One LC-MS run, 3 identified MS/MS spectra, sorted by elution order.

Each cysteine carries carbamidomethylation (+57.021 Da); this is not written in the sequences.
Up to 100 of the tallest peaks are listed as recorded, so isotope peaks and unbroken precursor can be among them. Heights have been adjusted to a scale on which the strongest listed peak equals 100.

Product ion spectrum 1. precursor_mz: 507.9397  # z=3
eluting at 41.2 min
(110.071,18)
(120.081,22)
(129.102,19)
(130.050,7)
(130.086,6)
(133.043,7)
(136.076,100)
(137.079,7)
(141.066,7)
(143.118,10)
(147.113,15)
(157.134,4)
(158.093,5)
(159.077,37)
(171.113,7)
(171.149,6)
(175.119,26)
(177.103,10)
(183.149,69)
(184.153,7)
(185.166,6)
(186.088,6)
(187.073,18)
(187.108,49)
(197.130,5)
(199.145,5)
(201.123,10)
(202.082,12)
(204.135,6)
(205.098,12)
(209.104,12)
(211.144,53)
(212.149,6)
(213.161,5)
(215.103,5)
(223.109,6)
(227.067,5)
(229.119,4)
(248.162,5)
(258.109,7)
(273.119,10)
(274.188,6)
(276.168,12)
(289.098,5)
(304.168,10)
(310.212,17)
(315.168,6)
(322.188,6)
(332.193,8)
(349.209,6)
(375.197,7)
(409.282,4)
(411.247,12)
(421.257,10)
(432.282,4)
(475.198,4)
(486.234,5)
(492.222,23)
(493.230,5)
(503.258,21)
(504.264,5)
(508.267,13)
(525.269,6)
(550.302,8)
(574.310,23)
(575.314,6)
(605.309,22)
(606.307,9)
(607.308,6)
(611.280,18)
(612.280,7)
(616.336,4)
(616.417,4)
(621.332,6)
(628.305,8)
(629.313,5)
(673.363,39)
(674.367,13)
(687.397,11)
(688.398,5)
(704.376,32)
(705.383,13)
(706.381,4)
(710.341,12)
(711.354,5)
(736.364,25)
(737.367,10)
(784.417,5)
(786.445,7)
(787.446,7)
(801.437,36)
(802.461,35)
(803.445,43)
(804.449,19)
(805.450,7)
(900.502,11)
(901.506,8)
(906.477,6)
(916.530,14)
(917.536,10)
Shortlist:
- HALVEADIGIQAER | 0.99
Modifications: none
Matched intensity: 20%
From protein: Spectrin beta chain (SPTBN1, G1SN11)
Identified fragments: 110.071 (Imm-H) | 158.093 (y1-NH3) | 175.119 (y1) | 209.104 (b2) | 322.188 (b3) | 375.197 (y3) | 421.257 (b4) | 486.234 (y4-NH3) | 503.258 (y4) | 504.264 (y4+i) | 550.302 (b5) | 574.310 (b11²⁺) | 616.336 (y5) | 621.332 (b6) | 673.363 (y6) | 674.367 (y6+i) | 736.364 (b7) | 737.367 (b7+i) | 786.445 (y7) | 787.446 (y7+i) | 906.477 (b9)
Likely co-fragmented peptide: DAYSGGAVNLYHVR (3+, m/z 507.92): 187.073 (b2) | 274.188 (y2) | 411.247 (y3) | 687.397 (y5) | 801.437 (y6) | 900.502 (y7)

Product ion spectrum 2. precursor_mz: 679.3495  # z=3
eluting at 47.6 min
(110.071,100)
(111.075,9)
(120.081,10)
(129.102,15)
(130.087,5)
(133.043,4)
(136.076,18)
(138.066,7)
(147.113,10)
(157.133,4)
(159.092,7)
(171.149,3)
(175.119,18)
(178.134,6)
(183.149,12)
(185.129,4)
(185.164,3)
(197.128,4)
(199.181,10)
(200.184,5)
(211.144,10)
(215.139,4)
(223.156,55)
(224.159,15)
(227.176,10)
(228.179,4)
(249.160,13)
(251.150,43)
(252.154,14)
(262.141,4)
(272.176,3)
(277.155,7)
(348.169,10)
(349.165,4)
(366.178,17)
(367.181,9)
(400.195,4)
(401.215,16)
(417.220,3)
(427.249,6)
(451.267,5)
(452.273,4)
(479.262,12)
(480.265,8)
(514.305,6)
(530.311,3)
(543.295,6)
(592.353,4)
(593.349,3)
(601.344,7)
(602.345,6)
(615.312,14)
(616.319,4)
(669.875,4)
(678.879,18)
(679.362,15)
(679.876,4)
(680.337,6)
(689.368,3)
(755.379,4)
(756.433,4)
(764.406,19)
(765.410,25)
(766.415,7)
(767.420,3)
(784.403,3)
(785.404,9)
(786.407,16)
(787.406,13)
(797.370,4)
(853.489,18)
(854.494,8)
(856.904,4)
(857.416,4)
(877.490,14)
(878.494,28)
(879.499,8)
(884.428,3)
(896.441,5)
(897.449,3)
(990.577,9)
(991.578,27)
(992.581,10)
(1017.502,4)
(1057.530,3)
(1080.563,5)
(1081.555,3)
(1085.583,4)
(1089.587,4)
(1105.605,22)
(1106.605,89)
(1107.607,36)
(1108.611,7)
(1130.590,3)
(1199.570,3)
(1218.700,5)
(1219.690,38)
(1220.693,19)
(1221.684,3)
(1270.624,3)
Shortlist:
- LPLWQQACADPNKIPER | 0.90
Modifications: only the fixed ones
Matched intensity: 10%
From protein: IMD domain-containing protein (G1TPT3)
Identified fragments: 133.043 (Imm-C(cam)) | 159.092 (Imm-W) | 175.119 (y1) | 183.149 (a2) | 211.144 (b2) | 401.215 (y3) | 427.249 (y7²⁺) | 514.305 (y4) | 756.433 (y6) | 853.489 (y7) | 854.494 (y7+i) | 856.904 (y14²⁺) | 1270.624 (y11)
Likely co-fragmented peptide: HLDIIYAINQR (2+, m/z 678.38): 251.150 (b2) | 366.178 (b3) | 417.220 (y3) | 479.262 (b4) | 601.344 (y5) | 764.406 (y6) | 877.490 (y7) | 990.577 (y8) | 1105.605 (y9)

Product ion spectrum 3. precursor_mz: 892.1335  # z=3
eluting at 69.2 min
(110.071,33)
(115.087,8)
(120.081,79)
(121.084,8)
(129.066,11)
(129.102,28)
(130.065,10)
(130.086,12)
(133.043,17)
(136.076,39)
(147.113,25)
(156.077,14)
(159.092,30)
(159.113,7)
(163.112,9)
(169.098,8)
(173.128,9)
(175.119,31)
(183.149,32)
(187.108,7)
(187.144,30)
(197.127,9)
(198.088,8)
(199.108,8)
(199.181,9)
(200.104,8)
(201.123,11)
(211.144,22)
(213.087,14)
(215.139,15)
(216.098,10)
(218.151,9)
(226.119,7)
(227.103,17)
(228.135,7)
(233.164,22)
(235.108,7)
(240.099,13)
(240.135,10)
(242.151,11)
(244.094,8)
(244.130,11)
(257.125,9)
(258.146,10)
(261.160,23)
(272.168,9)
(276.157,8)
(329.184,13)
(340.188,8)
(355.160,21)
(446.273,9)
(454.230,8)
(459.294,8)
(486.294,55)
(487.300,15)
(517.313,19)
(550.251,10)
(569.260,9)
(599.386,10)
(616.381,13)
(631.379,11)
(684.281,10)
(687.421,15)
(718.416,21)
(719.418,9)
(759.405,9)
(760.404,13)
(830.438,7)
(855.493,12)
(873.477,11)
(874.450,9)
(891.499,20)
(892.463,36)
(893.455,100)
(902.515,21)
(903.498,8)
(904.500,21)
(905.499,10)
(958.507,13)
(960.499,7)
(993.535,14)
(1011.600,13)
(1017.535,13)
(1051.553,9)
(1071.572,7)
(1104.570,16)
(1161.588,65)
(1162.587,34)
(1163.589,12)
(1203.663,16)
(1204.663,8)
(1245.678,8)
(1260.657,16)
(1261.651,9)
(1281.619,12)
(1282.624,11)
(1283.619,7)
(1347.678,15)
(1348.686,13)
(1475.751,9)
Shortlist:
- FLIGDAAAAQLQQSVGSDSQAVASALR | 0.99
Modifications: none
Matched intensity: 34%
From protein: Mannose-6-phosphate isomerase (MPI, A0A5F9CH59)
Identified fragments: 120.081 (Imm-F) | 121.084 (Imm-F+i) | 175.119 (y1) | 226.119 (SVG-H2O internal) | 233.164 (a2) | 240.135 (VAS-H2O internal) | 242.151 (AVA internal) | 244.094 (GDA internal) | 244.130 (SVG internal) | 258.146 (VAS internal) | 261.160 (b2) | 329.184 (AVAS internal) | 446.273 (y4) | 517.313 (y5) | 616.381 (y6) | 687.421 (y7) | 759.405 (b8) | 830.438 (b9) | 902.515 (y9) | 958.507 (b10) | 1017.535 (y10) | 1071.572 (b11) | 1104.570 (y11) | 1161.588 (y12) | 1162.587 (y12+i) | 1163.589 (y12+2i) | 1260.657 (y13) | 1261.651 (y13+i) | 1347.678 (y14) | 1348.686 (y14+i) | 1475.751 (y15)

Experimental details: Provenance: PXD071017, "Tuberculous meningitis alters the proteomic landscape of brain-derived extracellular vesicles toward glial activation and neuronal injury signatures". Species: Oryctolagus cuniculus. Brain-derived extracellular vesicles were isolated from young rabbits with tuberculous meningitis (Mycobacterium tuberculosis infection) and from age-matched uninfected controls. Label-free proteomics compared the EV protein content between infected and uninfected animals, with 5 animals per group. Brain tissue EVs isolated by differential centrifugation and size exclusion chromatography; SDS solubilization, trypsin/LysC digestion, C18 desalting; nanoLC-MS/MS on Orbitrap Exploris 240, 110 min gradient, label-free. Peptides were generated by digestion with trypsin. Mass spectrometer used: Orbitrap Exploris 240.